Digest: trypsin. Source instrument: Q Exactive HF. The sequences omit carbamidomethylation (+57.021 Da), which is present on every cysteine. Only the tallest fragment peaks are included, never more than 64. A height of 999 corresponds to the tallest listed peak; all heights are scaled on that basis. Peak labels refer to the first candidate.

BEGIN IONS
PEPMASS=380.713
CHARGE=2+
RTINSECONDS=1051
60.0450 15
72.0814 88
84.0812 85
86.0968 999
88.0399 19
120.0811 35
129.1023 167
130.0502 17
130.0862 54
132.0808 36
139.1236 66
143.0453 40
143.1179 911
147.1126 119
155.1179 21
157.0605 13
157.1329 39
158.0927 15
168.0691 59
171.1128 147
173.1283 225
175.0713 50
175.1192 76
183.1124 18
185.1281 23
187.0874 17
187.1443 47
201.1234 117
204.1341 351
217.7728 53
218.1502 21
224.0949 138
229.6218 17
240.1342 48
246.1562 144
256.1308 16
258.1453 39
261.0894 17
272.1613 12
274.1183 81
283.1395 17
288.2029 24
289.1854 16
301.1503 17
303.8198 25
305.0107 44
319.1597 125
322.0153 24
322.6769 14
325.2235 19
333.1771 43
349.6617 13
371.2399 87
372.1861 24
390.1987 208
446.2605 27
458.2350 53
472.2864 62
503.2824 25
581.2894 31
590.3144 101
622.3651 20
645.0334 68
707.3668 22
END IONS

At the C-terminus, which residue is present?
Lysine, written K.

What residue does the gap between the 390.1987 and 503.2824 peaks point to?
It works out to 113.0837, which fits leucine or isoleucine (L/I) (residue mass 113.0841).

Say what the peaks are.
86.0968 imm(L/I)
143.1179 a2
204.1341 y2
173.1283 internal-LS-CO
390.1987 y4
129.1023 y1-H2O
171.1128 b2
319.1597 y3
147.1126 y1
201.1234 internal-LS
590.3144 y6
84.0812 imm(K-NH3)
130.0862 y1-NH3
240.1342 b3-H2O
157.1329 internal-LA-CO
258.1453 b3
503.2824 y5
372.1861 y4-H2O
185.1281 internal-LA
88.0399 imm(D)
183.1124 internal-LS-H2O
187.0874 y4-NH3++
301.1503 y3-H2O
60.0450 imm(S)
272.1613 internal-SLA

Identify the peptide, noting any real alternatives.
GLSLADGK, probability 99%

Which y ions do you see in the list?
y1, y2, y3, y4, y5 and y6.

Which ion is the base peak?
The ion imm(L/I) accounts for m/z 86.0968: the immonium ion of leucine or isoleucine.

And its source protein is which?
Collagen alpha-2(XI) chain (Col11a2, Q64739), residues 141 to 148.

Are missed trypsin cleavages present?
None were missed.